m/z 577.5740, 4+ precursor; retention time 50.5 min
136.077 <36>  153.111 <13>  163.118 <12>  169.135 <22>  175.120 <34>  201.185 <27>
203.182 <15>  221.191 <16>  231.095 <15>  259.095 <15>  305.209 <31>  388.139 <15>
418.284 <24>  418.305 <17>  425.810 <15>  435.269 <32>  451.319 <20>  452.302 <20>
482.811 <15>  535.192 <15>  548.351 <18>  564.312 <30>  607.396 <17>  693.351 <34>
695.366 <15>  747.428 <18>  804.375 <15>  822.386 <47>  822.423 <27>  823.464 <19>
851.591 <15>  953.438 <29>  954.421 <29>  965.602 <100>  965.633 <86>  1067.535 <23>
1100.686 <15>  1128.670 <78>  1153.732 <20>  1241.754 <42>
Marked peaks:
- 175.120: y1 +R
- 435.269: y3 +FI
- 564.312: y4 +E
- 693.351: y5 +E
- 822.386: y6 +E
- 953.438: y7 +M
- 418.305: b1 +[iTRAQ8plex]-I
- 425.810: b2++ +K[iTRAQ8plex]
- 965.633: b3 +D
- 1128.670: b4 +Y
- 1241.754: b5 +L
- 804.375: y6-H2O
- 1100.686: a4
- 136.077: immonium Y
- 305.209: intact tag
Sequence: [iTRAQ8plex]-IK[iTRAQ8plex]DYLLMEEEFIR
P(correct): 0.99
Mods: an iTRAQ 8-plex tag on the N-terminus and an iTRAQ 8-plex tag on K2 | Elemental formula: C92[13C]14H171N23[15N]2O29S | Calculated monoisotopic mass: 2306.2806 Da | Precursor error: -5.9 ppm | Backbone bonds with an ion: 11 of 12 | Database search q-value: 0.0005 | Protein match: AAA+ ATPase domain-containing protein (PSMC1, A0ABI7X944) | Order not shown by the fragments: F11-I12

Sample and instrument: Material from Felis catus was analysed. Sample details: time: 7 days post-infection. enzyme=trypsin. Instrument | TripleTOF 5600.